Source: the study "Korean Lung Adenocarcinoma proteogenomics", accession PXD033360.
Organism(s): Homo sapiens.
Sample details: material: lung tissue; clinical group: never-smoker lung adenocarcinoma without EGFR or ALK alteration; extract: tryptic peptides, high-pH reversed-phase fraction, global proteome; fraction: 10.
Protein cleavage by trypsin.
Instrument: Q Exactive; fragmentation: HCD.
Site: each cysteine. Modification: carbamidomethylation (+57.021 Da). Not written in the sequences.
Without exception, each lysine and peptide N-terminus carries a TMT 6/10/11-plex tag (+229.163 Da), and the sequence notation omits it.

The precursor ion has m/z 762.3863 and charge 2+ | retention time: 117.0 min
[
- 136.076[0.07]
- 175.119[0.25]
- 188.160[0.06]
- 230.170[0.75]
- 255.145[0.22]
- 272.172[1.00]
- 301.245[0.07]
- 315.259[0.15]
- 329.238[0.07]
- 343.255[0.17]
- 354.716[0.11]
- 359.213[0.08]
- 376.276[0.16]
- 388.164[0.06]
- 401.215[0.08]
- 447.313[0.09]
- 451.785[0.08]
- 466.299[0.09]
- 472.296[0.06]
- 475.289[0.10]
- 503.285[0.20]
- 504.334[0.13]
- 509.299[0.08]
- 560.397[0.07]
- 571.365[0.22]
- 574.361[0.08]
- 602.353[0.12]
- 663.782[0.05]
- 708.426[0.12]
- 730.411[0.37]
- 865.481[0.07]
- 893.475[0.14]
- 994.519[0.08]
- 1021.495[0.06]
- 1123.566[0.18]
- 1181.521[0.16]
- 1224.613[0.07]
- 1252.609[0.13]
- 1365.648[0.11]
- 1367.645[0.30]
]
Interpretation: LCVQYTEEPR
Estimated confidence: almost certain
Modified residues: only the fixed ones; Species: Homo sapiens; Precursor neutral mass: 1522.758 Da; Stretches of unproven order: none
Interpreted peaks: 136.076 is imm(Y), 175.119 is y1, 230.170 is whole tag, 255.145 is y2-17, 272.172 is y2, 315.259 is a1, 343.255 is b1, 388.164 is CVQ internal, 401.215 is y3, 475.289 is a2, 503.285 is b2, 574.361 is a3, 602.353 is b3, 730.411 is b4, 865.481 is a5, 893.475 is b5, 994.519 is b6, 1021.495 is y8, 1123.566 is b7, 1181.521 is y9, 1224.613 is a8, 1252.609 is b8